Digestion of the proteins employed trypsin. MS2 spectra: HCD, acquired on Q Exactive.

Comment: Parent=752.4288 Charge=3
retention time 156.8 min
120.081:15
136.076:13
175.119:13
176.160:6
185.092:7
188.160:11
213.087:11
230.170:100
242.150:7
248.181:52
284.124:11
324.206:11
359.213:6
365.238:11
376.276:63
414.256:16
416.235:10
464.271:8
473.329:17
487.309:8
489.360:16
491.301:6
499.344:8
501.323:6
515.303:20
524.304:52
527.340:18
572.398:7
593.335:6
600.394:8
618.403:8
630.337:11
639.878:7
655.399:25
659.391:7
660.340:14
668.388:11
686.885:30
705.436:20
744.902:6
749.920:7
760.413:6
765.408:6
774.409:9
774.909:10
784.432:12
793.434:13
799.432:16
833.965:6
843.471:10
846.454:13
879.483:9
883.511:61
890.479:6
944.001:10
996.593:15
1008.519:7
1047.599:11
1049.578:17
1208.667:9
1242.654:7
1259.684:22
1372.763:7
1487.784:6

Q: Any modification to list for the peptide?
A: Yes, the peptide is modified: a TMT 6/10/11-plex tag on the N-terminus and a TMT 6/10/11-plex tag on K16.

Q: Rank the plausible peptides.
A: (tmt)-PSLQIDIPDALSERDK(tmt) - 99%

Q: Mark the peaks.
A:
376.276 → y1
491.301 → y2
324.206 → y3++
1047.599 → y7
524.304 → y7++
1259.684 → y9
630.337 → y9++
1372.763 → y10
686.885 → y10++
1487.784 → y11
414.256 → b2
527.340 → b3
655.399 → b4
883.511 → b6
996.593 → b7
1208.667 → b9
846.454 → y5-NH3
515.303 → y7-H2O++
1242.654 → y9-NH3
499.344 → a3
185.092 → int PD-CO
213.087 → int PD
242.150 → int LQ
284.124 → int PDA
230.170 → whole tag